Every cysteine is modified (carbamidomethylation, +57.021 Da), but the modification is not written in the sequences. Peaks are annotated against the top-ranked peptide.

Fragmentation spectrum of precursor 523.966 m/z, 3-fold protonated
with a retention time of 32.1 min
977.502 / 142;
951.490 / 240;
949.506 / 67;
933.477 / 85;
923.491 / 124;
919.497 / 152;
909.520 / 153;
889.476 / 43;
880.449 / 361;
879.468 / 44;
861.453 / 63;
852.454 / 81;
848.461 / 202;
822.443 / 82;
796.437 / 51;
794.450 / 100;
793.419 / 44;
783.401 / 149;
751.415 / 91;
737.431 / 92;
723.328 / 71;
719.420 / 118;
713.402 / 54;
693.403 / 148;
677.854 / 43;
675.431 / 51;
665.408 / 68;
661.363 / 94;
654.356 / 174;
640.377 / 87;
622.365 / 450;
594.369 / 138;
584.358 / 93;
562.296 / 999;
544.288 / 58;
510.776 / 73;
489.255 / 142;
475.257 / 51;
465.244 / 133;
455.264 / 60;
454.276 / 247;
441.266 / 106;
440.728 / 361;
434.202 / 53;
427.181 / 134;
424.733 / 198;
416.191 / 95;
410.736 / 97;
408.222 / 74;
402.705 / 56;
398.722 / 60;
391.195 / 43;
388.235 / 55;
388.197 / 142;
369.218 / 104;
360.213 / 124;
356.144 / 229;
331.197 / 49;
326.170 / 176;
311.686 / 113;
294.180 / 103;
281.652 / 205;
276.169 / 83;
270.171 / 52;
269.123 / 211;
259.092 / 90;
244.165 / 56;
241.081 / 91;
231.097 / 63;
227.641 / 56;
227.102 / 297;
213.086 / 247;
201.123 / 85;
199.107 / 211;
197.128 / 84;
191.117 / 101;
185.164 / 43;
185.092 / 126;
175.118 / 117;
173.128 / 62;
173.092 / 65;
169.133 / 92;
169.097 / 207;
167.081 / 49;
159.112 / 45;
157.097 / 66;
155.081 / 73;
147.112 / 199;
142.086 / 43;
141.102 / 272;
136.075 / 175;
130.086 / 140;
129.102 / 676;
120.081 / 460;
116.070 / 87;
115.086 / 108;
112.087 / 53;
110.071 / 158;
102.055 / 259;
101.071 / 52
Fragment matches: 147.11 = y1 +K, 294.18 = y2 +F, 408.22 = y3 +N, 465.24 = y4 +G, 562.30 = y5 +P, 281.65 = y5++, 661.36 = y6 +V, 889.48 = y8 +DL, 388.24 = b3 +KMK, 584.36 = b5 +PV, 796.44 = b7 +PD, 398.72 = b7++, 909.52 = b8 +L, 455.26 = b8++, 129.10 = y1-H2O, 130.09 = y1-NH3, 276.17 = y2-H2O, 391.20 = y3-NH3, 269.12 = PGN internal, 326.17 = PDL internal, 416.19 = PGNF internal, 120.08 = imm F
Suggested sequence: KMKPVPDLVPGNFK
Probability: 99%
Could also be: none close
Theoretical neutral mass: 1568.8749 Da
Cleavages seen: 10 of 13
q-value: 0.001
Protein: Fibrinogen alpha chain (FGA, P02671)
Organism: Homo sapiens
Observed mass: 1568.876 Da
Cleavage: one end was not made by the enzyme
Order not fixed by the main ion series: K1-K3, P4-V5

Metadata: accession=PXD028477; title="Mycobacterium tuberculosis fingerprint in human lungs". Species listed for the study: Homo sapiens and Mycobacterium tuberculosis H37Rv. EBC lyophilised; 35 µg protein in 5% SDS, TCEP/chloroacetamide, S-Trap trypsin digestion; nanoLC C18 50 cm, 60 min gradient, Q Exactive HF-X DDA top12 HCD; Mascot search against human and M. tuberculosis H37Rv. Experimental condition: material: exhaled breath condensate; extract: total protein, trypsin digest. Proteins were subjected to digestion with trypsin. These spectra were measured on Q Exactive HF-X.